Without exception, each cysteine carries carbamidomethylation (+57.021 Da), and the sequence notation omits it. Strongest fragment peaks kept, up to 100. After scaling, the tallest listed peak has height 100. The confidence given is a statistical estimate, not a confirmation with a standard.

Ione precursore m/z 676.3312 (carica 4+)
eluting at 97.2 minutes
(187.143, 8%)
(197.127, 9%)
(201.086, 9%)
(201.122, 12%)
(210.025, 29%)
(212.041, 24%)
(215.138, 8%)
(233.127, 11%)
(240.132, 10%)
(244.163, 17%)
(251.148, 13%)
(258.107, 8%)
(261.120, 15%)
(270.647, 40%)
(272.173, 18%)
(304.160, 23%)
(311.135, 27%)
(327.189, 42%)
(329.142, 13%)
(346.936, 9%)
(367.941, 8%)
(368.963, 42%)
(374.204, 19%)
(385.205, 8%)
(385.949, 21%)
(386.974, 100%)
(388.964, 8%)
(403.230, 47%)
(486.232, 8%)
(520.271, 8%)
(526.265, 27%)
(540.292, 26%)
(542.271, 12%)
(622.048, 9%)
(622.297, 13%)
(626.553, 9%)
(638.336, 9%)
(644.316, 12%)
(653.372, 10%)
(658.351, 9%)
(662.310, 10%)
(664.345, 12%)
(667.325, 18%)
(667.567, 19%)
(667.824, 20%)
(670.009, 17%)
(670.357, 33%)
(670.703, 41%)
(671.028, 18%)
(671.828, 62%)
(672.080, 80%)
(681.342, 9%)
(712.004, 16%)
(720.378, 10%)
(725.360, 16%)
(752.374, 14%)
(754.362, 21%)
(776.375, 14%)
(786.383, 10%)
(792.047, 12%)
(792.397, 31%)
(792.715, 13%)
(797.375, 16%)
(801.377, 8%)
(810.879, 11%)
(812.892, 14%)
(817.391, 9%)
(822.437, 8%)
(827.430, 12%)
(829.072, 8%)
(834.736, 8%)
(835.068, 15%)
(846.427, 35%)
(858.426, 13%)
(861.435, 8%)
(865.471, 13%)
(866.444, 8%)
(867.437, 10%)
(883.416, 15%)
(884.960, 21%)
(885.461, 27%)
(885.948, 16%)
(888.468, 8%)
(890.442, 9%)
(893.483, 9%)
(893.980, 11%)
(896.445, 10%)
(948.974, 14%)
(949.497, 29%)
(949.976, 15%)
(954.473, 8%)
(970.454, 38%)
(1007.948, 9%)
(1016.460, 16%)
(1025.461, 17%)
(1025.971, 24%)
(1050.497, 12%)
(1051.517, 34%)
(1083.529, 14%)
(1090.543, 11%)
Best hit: EAQLQSRKEYEQELSDDLHVER
Match probability: 0.99
Formula: C113H180N34O43
Monoisotopic mass: 2701.2944 Da
Mass error: +0.5 ppm
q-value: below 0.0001
Source protein: Large ribosomal subunit protein mL55 (MRPL55, Q7Z7F7)
Taxon: Homo sapiens
Precursor neutral mass: 2701.296 Da
Labelled peaks: 304.160 [y2], 403.230 [y3], 540.292 [y4], 270.647 [y4++], 653.372 [y5], 327.189 [y5++], 883.416 [y7], 970.454 [y8], 1083.529 [y9], 542.271 [y9++], 754.362 [y18+++], 792.047 [y19+++], 834.736 [y20+++], 858.426 [y21+++], 201.086 [b2], 329.142 [b3], 1025.461 [b17++], 662.310 [y11-NH3++], 311.135 [b3-H2O], 801.377 [b13-H2O++], 1016.460 [b17-H2O++], 671.828 [precursor-H2O++++], 672.080 [precursor-NH3++++], 835.068 [y20+++ isotope], 1025.971 [b17++ isotope]

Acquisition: Organisms in this study: Homo sapiens and Mus musculus. Protease for the digest: trypsin. The spectra were recorded on Q Exactive.